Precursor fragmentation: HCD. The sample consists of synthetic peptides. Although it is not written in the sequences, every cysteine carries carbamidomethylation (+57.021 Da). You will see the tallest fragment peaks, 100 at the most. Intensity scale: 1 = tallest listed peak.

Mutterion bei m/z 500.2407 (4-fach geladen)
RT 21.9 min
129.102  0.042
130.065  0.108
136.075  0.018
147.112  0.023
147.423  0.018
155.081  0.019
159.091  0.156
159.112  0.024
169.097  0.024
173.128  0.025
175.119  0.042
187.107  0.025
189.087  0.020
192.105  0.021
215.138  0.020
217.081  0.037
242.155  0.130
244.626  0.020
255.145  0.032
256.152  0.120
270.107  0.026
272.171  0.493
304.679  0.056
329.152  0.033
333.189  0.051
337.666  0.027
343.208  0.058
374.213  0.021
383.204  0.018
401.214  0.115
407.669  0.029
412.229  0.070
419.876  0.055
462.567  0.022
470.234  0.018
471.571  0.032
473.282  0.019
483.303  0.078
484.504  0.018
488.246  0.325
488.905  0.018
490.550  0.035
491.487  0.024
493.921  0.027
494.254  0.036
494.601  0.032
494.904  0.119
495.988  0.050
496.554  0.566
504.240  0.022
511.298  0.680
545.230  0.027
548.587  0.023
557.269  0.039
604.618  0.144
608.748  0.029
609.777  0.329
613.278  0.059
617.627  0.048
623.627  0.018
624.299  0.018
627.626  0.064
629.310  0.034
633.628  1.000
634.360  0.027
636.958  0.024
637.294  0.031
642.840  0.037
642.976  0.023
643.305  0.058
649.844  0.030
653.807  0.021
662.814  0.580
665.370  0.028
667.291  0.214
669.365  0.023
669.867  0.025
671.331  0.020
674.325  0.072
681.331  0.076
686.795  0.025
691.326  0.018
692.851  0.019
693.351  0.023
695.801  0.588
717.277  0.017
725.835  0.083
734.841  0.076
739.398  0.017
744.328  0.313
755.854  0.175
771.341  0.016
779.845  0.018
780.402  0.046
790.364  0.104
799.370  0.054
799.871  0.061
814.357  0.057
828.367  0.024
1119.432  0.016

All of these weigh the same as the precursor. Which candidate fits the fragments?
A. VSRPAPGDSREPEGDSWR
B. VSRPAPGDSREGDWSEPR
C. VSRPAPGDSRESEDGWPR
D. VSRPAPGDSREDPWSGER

B = VSRPAPGDSREGDWSEPR. Matching b and y ions: 18 for A, 28 for B, 19 for C and 18 for D.

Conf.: very strong, 99%
Ions assigned:
internal-PG: 155.081
W immonium: 159.091
a2: 159.112
b2-H2O: 169.097
y1: 175.119
b2: 187.107
internal-SE-CO: 189.087
y3-H2O^2: 192.105
internal-SE: 217.081
y4^2: 244.626
y2-NH3: 255.145
b5^2: 256.152
internal-PGD: 270.107
y2: 272.171
b6^2: 304.679
y5-NH3^2: 329.152
b7^2: 333.189
y5^2: 337.666
b3: 343.208
y3-H2O: 383.204
y3: 401.214
internal-SRPA: 412.229
y4-H2O: 470.234
a5: 483.303
y4: 488.246
p-NH3^4: 495.988
y13^3: 496.554
b14^3: 504.240
b5: 511.298
y16^3: 604.618
y10^2: 609.777
y17^3: 633.628
b13-H2O^2: 653.807
b13^2: 662.814
b7: 665.370
y11^2: 667.291
y5: 674.325
y12-H2O^2: 686.795
y12^2: 695.801
y13^2: 744.328
b14^2: 755.854
y6-H2O: 771.341
y14^2: 779.845
b8: 780.402
b15-H2O^2: 790.364
b15^2: 799.370
b15^2 M+1: 799.871
y15^2: 828.367